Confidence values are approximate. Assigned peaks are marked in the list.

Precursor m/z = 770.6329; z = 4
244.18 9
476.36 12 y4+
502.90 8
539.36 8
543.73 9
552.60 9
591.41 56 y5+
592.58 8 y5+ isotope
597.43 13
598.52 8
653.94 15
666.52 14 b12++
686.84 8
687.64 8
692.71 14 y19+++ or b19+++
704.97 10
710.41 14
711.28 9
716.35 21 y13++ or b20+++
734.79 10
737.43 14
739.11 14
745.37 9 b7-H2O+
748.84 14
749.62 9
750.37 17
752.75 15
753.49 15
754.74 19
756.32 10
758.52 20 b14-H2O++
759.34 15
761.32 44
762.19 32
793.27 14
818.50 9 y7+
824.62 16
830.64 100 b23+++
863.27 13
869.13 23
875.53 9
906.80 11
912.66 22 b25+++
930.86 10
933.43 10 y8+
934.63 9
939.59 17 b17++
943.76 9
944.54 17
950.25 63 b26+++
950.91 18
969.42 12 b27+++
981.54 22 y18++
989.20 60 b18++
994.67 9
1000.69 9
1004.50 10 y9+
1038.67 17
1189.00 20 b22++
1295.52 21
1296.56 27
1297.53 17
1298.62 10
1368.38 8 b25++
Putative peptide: DSKGDFIQNLNVDSDKTVVADNLDMIGR
Match probability: 99%
Theoretical neutral mass: 3078.4928 Da | Explained intensity: 45% | Cleavages seen: 13 of 27 | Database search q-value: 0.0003 | Measured neutral mass: 3078.502 Da | Residues the ladder does not order: D1-L10, N11-V12, D13-T17

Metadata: Species in the dataset: Bathymodiolus thermophilus and Bathymodiolus azoricus. The proteins underwent trypsin digestion. Expect fragment mass errors of up to 0.5 m/z.